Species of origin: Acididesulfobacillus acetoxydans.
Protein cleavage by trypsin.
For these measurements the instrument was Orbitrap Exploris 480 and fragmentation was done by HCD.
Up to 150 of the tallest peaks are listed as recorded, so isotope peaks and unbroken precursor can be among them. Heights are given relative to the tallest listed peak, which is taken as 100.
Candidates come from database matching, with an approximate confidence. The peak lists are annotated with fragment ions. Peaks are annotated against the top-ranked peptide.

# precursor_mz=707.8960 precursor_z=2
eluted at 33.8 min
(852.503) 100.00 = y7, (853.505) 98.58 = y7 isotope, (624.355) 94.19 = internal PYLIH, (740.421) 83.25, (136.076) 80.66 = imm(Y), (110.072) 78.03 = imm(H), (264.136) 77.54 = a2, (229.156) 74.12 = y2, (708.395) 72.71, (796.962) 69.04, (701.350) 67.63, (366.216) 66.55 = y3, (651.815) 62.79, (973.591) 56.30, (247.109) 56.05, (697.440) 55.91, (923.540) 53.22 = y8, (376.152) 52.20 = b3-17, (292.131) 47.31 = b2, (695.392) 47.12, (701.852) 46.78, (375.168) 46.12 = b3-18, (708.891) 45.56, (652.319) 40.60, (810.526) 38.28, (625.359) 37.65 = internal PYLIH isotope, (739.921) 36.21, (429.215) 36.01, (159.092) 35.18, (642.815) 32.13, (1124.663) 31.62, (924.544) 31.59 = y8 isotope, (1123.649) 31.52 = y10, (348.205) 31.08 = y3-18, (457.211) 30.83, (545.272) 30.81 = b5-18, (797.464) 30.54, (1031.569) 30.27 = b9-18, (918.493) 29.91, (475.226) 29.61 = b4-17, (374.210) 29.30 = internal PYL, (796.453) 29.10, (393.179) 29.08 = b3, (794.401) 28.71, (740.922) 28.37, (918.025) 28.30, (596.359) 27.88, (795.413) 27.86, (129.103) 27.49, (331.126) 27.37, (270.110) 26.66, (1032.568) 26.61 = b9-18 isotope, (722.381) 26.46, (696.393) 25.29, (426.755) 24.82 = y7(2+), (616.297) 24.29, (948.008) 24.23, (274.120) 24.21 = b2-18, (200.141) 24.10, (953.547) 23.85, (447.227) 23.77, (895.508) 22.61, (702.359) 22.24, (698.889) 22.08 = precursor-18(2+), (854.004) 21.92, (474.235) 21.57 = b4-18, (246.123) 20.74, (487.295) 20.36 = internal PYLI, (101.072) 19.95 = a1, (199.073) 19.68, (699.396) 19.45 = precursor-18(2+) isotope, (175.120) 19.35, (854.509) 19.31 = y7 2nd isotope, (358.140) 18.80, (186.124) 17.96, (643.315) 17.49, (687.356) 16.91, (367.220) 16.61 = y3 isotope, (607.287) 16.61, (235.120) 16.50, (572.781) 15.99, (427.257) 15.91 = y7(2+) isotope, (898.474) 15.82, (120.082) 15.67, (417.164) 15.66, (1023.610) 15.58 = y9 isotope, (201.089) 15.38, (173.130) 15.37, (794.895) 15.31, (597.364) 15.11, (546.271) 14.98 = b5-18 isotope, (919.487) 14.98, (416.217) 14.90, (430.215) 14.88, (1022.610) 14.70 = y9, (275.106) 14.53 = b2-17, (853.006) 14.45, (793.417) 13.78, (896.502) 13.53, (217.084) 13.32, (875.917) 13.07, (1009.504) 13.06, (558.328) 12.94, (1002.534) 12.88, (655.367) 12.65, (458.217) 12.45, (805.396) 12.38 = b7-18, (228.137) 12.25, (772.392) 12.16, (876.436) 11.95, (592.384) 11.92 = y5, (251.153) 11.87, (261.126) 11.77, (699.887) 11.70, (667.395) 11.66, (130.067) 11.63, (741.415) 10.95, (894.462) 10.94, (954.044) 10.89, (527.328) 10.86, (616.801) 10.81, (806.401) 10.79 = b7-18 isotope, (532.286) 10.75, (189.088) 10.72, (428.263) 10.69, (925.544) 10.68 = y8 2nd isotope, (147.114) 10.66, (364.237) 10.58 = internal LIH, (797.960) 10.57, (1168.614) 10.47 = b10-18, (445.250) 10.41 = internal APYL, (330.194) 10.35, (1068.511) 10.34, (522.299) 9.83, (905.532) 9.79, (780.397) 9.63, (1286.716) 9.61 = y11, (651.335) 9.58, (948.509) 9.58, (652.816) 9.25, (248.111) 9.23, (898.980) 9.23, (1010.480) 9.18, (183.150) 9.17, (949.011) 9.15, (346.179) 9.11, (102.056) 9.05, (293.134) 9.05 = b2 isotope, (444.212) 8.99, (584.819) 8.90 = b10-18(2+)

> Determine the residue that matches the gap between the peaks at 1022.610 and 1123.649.
Gap: 101.039 | Match: threonine (T) | Residue mass: 101.048

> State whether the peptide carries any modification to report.
Modifications to report: none.

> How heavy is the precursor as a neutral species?
1413.777 Da, i.e. (m/z − 1.00728) × 2.

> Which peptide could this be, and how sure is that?
QYTVAPYLIHPL (99%)